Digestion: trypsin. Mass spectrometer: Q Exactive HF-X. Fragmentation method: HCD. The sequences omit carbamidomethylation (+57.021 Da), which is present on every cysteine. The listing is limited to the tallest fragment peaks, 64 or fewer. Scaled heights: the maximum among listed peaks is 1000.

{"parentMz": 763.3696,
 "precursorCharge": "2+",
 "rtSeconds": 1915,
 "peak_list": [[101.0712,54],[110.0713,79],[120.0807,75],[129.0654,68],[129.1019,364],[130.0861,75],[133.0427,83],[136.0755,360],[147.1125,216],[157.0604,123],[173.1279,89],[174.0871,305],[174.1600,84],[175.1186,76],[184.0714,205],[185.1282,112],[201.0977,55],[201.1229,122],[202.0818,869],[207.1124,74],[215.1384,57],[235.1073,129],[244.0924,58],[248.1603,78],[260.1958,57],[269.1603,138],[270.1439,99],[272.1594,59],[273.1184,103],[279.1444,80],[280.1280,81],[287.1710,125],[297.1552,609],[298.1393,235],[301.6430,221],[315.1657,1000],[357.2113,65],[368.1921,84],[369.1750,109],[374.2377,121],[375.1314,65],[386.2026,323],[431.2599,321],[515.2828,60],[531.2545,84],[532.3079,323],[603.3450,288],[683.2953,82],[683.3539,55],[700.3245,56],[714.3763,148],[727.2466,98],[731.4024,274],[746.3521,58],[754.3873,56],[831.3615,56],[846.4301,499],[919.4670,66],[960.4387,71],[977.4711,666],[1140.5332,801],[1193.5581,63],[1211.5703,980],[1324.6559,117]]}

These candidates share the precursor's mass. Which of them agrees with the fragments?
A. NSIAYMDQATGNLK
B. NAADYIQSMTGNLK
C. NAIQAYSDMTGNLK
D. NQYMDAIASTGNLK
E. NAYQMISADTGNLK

A.

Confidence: secure
Ion assignments:
ion	m/z
immonium Q	101.0712
y1-H2O	129.1019
y1-NH3	130.0861
immonium Y	136.0755
y1	147.1125
int. SI-CO	173.1279
a2	174.0871
b2-H2O	184.0714
int. IA	185.1282
int. SI	201.1229
b2	202.0818
int. AY-CO	207.1124
int. AY	235.1073
int. DQ	244.0924
y2	260.1958
int. SIA	272.1594
int. TGN	273.1184
a3	287.1710
b3-H2O	297.1552
b3-NH3	298.1393
b3	315.1657
y3-NH3	357.2113
b4-H2O	368.1921
b4-NH3	369.1750
y3	374.2377
int. MDQ	375.1314
b4	386.2026
y4	431.2599
y5-NH3	515.2828
b5-H2O	531.2545
y5	532.3079
y6	603.3450
y7-NH3	714.3763
y7	731.4024
y8	846.4301
y9-NH3	960.4387
y9	977.4711
y10	1140.5332
y11-H2O	1193.5581
y11	1211.5703
y12	1324.6559